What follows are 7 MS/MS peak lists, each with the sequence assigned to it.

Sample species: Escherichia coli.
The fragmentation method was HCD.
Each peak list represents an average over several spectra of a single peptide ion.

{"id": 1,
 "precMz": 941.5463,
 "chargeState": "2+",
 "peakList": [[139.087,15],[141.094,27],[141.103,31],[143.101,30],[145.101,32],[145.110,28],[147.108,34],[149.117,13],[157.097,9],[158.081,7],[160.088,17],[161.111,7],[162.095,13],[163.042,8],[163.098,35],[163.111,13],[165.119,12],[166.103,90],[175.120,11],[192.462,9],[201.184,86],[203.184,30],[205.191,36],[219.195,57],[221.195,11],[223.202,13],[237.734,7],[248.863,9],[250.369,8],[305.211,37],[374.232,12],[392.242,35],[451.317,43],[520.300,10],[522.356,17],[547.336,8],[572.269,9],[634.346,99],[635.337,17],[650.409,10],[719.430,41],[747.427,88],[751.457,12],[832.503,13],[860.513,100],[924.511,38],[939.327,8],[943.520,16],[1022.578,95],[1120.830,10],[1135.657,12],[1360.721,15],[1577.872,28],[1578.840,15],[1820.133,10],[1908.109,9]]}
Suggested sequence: (+304.21)-SQNIIPSSTGAAK(+304.21)
Confidence: 0.99
Competing matches: none
Fragment annotation: 305.21 intact tag, 392.24 b1+, 451.32 y1+, 520.30 b2+, 522.36 y2+, 634.35 b3+, 650.41 y4+, 719.43 a4+, 747.43 b4+, 751.46 y5+, 860.51 b5+, 1022.58 y8+, 1135.66 y9+, 1360.72 b11+

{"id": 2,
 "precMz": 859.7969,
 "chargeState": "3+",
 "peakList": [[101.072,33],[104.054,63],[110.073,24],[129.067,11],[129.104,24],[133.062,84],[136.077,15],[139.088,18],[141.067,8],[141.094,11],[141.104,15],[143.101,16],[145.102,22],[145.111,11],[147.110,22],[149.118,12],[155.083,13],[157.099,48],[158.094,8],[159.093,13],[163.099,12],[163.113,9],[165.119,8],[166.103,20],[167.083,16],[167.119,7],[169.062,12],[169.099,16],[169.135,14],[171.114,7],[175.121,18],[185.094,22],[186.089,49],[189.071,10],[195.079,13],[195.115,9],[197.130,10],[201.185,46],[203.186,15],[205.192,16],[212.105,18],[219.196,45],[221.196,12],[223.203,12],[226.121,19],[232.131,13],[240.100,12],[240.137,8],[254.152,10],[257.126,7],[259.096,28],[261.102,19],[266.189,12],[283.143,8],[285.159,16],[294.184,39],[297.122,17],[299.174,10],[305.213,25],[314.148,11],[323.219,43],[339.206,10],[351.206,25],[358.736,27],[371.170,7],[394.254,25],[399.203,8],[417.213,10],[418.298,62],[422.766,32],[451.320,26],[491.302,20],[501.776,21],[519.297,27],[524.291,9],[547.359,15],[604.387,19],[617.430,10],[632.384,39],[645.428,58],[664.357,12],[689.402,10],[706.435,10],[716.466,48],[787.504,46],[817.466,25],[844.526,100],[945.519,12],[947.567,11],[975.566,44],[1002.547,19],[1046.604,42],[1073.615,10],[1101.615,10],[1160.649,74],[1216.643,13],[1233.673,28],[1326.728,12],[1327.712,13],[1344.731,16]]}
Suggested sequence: (+304.21)-LQVAAGMANPSPPVGPALGQQGVN
Confidence: 0.99
Competing matches: none
Fragment annotation: 101.07 imm. Q, 104.05 imm. M, 133.06 y1+, 226.12 internal GPA, 232.13 y2+, 254.15 internal PVG, 283.14 internal ANP, 285.16 internal QGV, 294.18 internal PPV, 299.17 internal QVA, 305.21 intact tag, 314.15 internal GQQ, 339.21 internal GPAL, 351.21 internal PPVG, 371.17 internal GQQG, 399.20 y4-H2O+, 417.21 y4+, 418.30 b1+, 519.30 internal PPVGPA, 617.43 a3+, 645.43 b3+, 716.47 b4+, 787.50 b5+, 844.53 b6+, 947.57 a7+, 975.57 b7+, 1046.60 b8+, 1160.65 b9+, 1216.64 y13-NH3+, 1233.67 y13+, 1326.73 b11-H2O+, 1327.71 b11-NH3+, 1344.73 b11+

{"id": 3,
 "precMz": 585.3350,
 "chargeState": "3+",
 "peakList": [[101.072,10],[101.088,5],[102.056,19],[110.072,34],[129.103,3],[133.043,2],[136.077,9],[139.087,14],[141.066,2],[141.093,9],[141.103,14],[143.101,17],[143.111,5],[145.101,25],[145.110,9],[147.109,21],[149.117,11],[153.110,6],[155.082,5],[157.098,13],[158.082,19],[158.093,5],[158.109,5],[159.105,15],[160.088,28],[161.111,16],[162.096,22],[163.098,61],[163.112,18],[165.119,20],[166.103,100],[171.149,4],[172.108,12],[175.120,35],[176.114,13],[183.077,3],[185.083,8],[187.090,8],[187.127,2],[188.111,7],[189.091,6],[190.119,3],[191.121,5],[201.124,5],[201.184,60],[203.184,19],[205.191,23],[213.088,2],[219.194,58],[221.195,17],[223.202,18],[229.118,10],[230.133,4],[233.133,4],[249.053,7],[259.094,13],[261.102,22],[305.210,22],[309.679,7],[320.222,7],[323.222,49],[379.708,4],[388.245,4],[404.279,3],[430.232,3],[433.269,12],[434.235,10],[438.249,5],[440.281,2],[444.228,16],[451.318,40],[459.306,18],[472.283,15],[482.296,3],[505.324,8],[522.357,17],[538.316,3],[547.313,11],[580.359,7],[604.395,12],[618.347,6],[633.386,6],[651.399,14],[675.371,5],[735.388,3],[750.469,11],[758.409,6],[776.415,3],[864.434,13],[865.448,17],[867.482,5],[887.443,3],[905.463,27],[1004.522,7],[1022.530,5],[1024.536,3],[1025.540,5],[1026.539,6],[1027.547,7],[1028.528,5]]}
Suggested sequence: (+304.21)-QNAGTEVVEAK(+304.21)
Confidence: 0.90
Competing matches: none
Fragment annotation: 101.07 imm. Q, 102.06 imm. E, 305.21 intact tag, 433.27 b1+, 451.32 y1+, 505.32 y2-NH3+, 522.36 y2+, 547.31 b2+, 618.35 b3+, 633.39 y3-H2O+, 651.40 y3+, 675.37 b4+, 750.47 y4+, 758.41 b5-H2O+, 776.42 b5+, 887.44 b6-H2O+, 905.46 b6+, 1004.52 b7+

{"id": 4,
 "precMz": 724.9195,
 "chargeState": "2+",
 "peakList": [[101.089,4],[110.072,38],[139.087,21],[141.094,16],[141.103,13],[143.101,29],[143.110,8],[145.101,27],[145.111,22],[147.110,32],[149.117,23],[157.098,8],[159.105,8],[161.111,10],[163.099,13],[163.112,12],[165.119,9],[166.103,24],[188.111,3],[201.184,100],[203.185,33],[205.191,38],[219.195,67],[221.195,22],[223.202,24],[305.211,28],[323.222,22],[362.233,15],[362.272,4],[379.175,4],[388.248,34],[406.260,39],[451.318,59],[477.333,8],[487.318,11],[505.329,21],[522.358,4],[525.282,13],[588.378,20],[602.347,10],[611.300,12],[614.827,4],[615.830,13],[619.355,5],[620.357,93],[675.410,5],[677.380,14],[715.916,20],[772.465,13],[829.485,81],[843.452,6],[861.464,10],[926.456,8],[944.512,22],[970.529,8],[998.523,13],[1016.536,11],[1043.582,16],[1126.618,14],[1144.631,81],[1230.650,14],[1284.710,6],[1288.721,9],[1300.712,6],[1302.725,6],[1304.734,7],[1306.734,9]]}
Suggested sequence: (+304.21)-TVDGPSHK(+304.21)
Confidence: 0.99
Competing matches: none
Fragment annotation: 110.07 imm. H, 305.21 intact tag, 379.18 internal GPSH, 406.26 b1+, 451.32 y1+, 477.33 a2+, 487.32 b2-H2O+, 505.33 b2+, 588.38 y2+, 602.35 b3-H2O+, 620.36 b3+, 675.41 y3+, 677.38 b4+, 715.92 precursor-H2O++, 772.47 y4+, 829.49 y5+, 843.45 b6-H2O+, 861.46 b6+, 944.51 y6+, 970.53 a7+, 998.52 b7+, 1043.58 y7+

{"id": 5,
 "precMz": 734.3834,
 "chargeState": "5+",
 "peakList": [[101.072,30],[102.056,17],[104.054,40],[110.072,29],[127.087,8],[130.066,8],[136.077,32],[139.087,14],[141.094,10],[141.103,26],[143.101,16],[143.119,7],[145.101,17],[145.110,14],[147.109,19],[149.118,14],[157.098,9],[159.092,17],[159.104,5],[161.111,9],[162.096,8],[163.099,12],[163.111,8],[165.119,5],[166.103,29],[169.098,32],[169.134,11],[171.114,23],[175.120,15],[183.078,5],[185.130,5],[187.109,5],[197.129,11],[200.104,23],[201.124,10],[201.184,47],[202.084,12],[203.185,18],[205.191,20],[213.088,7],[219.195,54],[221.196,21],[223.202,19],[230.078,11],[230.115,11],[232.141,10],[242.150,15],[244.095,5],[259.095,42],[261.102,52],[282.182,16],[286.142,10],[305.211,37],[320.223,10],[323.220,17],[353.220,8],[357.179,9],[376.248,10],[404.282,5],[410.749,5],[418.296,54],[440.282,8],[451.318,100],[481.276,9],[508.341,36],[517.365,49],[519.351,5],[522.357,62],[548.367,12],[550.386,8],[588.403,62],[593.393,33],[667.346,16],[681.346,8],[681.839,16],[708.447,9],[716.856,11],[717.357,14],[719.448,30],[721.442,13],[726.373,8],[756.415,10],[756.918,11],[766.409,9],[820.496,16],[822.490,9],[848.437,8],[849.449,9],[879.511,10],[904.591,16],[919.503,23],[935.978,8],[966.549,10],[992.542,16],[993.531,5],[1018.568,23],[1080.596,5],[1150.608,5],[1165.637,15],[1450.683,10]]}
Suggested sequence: (+304.21)-LVAMTGDGTNDAPALAQADVAVAMNSGTQAAK(+304.21)
Confidence: 0.99
Competing matches: none
Fragment annotation: 101.07 imm. Q, 104.05 imm. M, 230.08 internal GDG, 242.15 internal AVA, 282.18 internal PAL, 286.14 internal ADV, 305.21 intact tag, 353.22 internal APAL, 357.18 internal ADVA, 418.30 b1+, 451.32 y1+, 481.28 internal PALAQ, 517.37 b2+, 522.36 y2+, 588.40 b3+, 593.39 y3+, 719.45 b4+, 721.44 y4+, 820.50 b5+, 822.49 y5+, 879.51 y6+, 966.55 y7+, 992.54 b7+, 993.53 b7+ isotope, 1080.60 y8+, 1150.61 b9+

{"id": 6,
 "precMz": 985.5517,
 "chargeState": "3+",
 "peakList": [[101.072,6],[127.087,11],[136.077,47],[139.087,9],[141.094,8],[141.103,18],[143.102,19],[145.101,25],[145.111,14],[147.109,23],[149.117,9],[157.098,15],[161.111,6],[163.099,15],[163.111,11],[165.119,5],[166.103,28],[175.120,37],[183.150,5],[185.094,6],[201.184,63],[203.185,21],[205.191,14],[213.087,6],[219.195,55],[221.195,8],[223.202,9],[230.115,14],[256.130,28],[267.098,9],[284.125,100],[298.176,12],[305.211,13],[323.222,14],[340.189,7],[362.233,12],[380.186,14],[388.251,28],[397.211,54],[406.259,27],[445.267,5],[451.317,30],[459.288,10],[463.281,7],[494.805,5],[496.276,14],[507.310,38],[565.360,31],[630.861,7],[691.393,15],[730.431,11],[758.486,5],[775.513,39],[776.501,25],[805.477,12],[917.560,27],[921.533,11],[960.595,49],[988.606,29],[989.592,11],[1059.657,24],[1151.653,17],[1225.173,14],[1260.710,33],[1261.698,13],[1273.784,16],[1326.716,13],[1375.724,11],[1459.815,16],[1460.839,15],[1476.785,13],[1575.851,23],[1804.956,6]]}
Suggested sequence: (+304.21)-TTPSIIAYTQDGETLVGQPAK(+304.21)R
Confidence: 0.99
Competing matches: none
Fragment annotation: 101.07 imm. Q, 136.08 imm. Y, 175.12 y1+, 298.18 internal PSI, 305.21 intact tag, 388.25 y4++, 406.26 b1+, 507.31 b2+, 691.39 b4+, 730.43 y11++, 758.49 y4-NH3+, 775.51 y4+, 917.56 b6+, 960.60 y6+, 988.61 b7+, 1059.66 y7+, 1151.65 b8+, 1273.78 y9+, 1459.82 y11+, 1460.84 y11+ isotope

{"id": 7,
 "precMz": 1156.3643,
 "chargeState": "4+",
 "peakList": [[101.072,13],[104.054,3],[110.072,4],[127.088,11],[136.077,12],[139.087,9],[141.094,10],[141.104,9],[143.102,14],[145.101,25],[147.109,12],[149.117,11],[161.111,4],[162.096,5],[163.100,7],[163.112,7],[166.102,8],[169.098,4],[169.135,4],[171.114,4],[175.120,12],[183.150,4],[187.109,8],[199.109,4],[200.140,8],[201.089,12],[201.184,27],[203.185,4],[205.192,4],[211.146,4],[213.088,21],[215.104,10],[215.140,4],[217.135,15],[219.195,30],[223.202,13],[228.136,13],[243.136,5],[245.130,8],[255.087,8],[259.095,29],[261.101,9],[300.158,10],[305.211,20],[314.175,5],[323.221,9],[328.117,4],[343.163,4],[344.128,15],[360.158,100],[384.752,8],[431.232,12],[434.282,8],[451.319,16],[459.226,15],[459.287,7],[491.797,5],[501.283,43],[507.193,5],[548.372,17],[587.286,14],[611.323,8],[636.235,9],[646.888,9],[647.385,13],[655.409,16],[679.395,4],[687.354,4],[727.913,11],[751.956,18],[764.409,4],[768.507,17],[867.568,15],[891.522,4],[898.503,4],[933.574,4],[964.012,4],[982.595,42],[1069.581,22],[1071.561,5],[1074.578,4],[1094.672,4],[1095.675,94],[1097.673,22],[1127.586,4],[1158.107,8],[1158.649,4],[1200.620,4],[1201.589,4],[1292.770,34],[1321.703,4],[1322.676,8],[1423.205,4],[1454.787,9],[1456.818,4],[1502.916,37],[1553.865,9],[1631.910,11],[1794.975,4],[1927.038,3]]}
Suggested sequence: (+304.21)-PGPVLVDLPFDVQVAEIEFDPDMYEPLPVYK(+304.21)PAASR
Confidence: 0.99
Competing matches: none
Fragment annotation: 101.07 imm. Q, 104.05 imm. M, 136.08 imm. Y, 175.12 y1+, 245.13 y2-NH3+, 300.16 internal VAE, 305.21 intact tag, 314.18 internal AEI, 328.12 internal DPD, 343.16 internal DVQ, 344.13 internal PDM, 360.16 internal PFD, 459.23 internal PFDV, 459.29 b2+, 501.28 y5+, 507.19 internal PDMY, 587.29 internal PFDVQ, 636.24 internal PDMYE, 646.89 y9++, 647.39 y9++ isotope, 655.41 b4+, 751.96 y11++, 768.51 b5+, 867.57 b6+, 933.57 y6+, 982.60 b7+, 1069.58 y16++, 1095.68 b8+, 1200.62 y18++, 1292.77 y9+, 1321.70 y20++, 1454.79 b11+, 1502.92 y11+, 1553.87 b12+, 1631.91 y12+, 1794.98 y13+